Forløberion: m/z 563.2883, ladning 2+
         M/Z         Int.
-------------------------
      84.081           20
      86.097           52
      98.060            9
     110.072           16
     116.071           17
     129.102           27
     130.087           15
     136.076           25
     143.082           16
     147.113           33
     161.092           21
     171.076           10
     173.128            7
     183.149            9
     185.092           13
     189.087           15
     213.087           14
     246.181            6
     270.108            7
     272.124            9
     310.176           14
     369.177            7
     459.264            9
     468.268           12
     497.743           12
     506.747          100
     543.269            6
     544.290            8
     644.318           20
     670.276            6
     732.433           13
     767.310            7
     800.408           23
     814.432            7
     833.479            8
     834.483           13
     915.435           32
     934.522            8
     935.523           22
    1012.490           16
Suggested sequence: IPDGVTC(cam)HVK, almost certain
Mass error: -2.5 ppm; Share of listed intensity explained: 64%; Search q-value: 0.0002; Order not fixed by the main ion series: G4-V5, C7-H8
Fragment matches:
* 147.113 = y1
* 246.181 = y2
* 543.269 = y4
* 644.318 = y5
* 800.408 = y7
* 915.435 = y8
* 1012.490 = y9
* 506.747 = y9^2
* 129.102 = y1-18
* 130.087 = y1-17
* 497.743 = y9-18^2
* 183.149 = a2
* 185.092 = internal PD-28
* 213.087 = internal PD
* 270.108 = internal PDG
* 272.124 = internal DGV
* 369.177 = internal PDGV
* 84.081 = Imm-K-17
* 86.097 = Imm-L/I
* 110.072 = Imm-H

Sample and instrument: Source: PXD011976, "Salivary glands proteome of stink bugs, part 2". The material is from Nezara viridula. Cleaved with trypsin. The instrument in this experiment was Q Exactive Plus.